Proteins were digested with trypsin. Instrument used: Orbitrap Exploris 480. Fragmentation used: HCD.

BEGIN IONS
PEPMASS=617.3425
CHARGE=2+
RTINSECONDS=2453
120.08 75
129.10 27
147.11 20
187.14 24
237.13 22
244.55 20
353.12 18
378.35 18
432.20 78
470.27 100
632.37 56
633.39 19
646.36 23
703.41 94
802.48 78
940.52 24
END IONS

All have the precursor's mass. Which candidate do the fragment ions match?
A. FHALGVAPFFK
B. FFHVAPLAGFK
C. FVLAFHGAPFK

Answer: B (FFHVAPLAGFK). b and y ion matches: 2 for A, 6 for B and 2 for C.

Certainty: 99%
Annotated peaks:
y(1) 147.11
y(6) 632.37
y(7) 703.41
y(8) 802.48
y(9)++ 470.27
b(3) 432.20
y(1)-H2O 129.10
internal-HV 237.13
imm(F) 120.08